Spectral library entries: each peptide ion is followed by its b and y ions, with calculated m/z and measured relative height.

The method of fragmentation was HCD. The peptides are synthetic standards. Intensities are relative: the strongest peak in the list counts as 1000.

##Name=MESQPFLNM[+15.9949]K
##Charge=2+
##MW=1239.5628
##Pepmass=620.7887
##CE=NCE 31
147.113  48 y1+, 261.090  613 b2+, 294.148  85 y2+, 348.122  109 b3+, 383.202  98 y6++, 408.191  203 y3+, 476.181  43 b4+, 521.275  116 y4+, 668.344  78 y5+, 765.396  1000 y6+
980.487  264 y8+, 1109.530  38 y9+
$$$$

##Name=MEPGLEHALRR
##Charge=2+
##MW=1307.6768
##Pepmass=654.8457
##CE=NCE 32
175.119  151 y1+, 261.090  49 b2+, 326.704  51 y5++, 391.225  8 y6++, 415.165  6 b4+, 447.767  8 y7++, 476.278  7 y8++, 515.341  14 y4+, 524.804  1000 y9++, 528.249  6 b5+
589.325  33 y10++, 652.400  60 y5+, 657.291  18 b6+, 781.443  15 y6+, 794.350  7 b7+, 865.387  6 b8+, 951.548  7 y8+, 978.471  7 b9+, 1048.601  24 y9+, 1134.572  54 b10+
$$$$

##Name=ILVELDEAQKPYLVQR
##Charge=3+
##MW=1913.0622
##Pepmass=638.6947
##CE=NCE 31
175.119  82 y1+, 227.175  557 b2+, 303.178  53 y2+, 326.244  47 b3+, 388.227  31 y6++, 402.246  41 y3+, 452.274  35 y7++, 455.286  35 b4+, 515.330  30 y4+, 551.822  49 y9++
570.319  10 b10++, 616.343  111 y10++, 673.857  172 y11++, 678.393  45 y5+, 730.399  334 y12++, 775.446  498 y6+, 794.920  435 y13++, 812.440  17 b7+, 844.454  1000 y14++, 900.996  213 y15++
903.541  109 y7+, 1031.600  61 y8+, 1102.637  48 y9+, 1231.679  13 y10+, 1346.706  26 y11+
$$$$